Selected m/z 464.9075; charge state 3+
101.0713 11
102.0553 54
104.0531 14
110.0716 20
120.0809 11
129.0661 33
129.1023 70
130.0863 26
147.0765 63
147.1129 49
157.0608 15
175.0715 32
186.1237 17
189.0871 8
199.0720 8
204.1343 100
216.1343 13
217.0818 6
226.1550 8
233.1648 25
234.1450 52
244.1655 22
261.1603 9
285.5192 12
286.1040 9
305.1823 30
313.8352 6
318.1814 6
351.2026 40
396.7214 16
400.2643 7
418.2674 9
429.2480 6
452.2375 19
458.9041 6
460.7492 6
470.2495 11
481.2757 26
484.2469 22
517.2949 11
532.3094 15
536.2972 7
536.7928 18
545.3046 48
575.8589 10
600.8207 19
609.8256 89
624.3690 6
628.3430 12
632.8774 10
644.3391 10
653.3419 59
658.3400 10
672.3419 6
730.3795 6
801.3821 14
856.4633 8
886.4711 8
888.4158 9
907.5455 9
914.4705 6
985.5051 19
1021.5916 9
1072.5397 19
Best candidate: SSEQSRSVNIASK, 99%
PTMs: none
Molecular formula: C55H97N19O23
Calculated mass: 1391.7005 Da
Precursor error: +0.1 ppm
From protein: Bromodomain adjacent to zinc finger domain protein 1A (BAZ1A, Q9NRL2)
Residues: 1384-1396
Protein's organism: Homo sapiens
Measured neutral mass: 1391.701 Da
Annotated peaks:
101.0713 11 Q immonium
102.0553 54 E immonium
104.0531 14 ?
110.0716 20 ?
120.0809 11 ?
129.0661 33 ?
129.1023 70 y1-H2O
130.0863 26 y1-NH3
147.0765 63 a2
147.1129 49 y1
157.0608 15 b2-H2O
175.0715 32 b2
186.1237 17 ?
189.0871 8 int(SE-CO)
199.0720 8 int(SE-H2O)
204.1343 100 ?
216.1343 13 y2-H2O
217.0818 6 int(SE)
226.1550 8 ?
233.1648 25 ?
234.1450 52 y2
244.1655 22 ?
261.1603 9 ?
285.5192 12 ?
286.1040 9 b3-H2O
305.1823 30 y3
313.8352 6 ?
318.1814 6 ?
351.2026 40 ?
396.7214 16 ?
400.2643 7 ?
418.2674 9 y4
429.2480 6 y8-NH3^2
452.2375 19 ?
458.9041 6 p-H2O^3
460.7492 6 ?
470.2495 11 ?
481.2757 26 y9^2
484.2469 22 ?
517.2949 11 ?
532.3094 15 y5
536.2972 7 y10-H2O^2
536.7928 18 y10-NH3^2
545.3046 48 y10^2
575.8589 10 ?
600.8207 19 y11-H2O^2
609.8256 89 y11^2
624.3690 6 ?
628.3430 12 ?
632.8774 10 ?
644.3391 10 y12-H2O^2
653.3419 59 y12^2
658.3400 10 ?
672.3419 6 ?
730.3795 6 ?
801.3821 14 ?
856.4633 8 ?
886.4711 8 ?
888.4158 9 ?
907.5455 9 ?
914.4705 6 ?
985.5051 19 ?
1021.5916 9 ?
1072.5397 19 ?

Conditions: The origin of the sample is Homo sapiens. Sample conditions: strain: U2OS; treatment: hydroxyurea; time: 24 h; extract: His10-SUMO-2 conjugate purification (denaturing). Peptides were generated by digestion with trypsin. Method used for fragmentation: HCD.